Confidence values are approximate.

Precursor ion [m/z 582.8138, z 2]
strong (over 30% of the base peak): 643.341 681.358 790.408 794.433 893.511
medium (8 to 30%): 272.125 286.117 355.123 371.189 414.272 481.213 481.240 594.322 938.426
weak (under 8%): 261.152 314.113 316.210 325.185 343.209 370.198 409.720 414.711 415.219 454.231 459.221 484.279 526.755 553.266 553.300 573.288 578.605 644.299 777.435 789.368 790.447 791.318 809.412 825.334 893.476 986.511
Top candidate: GN[Deamidated]VVLSLGYNK
Estimated probability: 0.98
PTMs: deamidation on N2 | Chemical formula: C52H85N13O17 | Calculated monoisotopic mass: 1163.6186 Da | Precursor mass error: -4.8 ppm | Share of listed intensity explained: 41% | Cleavages seen: 6 of 10 | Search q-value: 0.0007 | From protein: TonB-dependent receptor (CCNA_02910, A0A0H3CBS1) | Location: 207-217 | Species: Caulobacter vibrioides | Observed mass: 1163.613 Da | Order not shown by the fragments: G1-V3, G8-Y9, N10-K11
Peaks accounted for: 261.152 is y2; 272.125 is b3; 371.189 is b4; 481.240 is y4; 484.279 is b5; 553.300 is b6-H2O; 594.322 is y5; 681.358 is y6; 794.433 is y7; 893.511 is y8

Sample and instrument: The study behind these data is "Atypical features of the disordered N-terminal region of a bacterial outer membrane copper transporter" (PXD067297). Sampled organism(s): Caulobacter vibrioides NA1000. Conditions of this sample: strain: NA1000; medium: PYE. The digest was prepared with trypsin. Acquisition instrument: timsTOF Pro.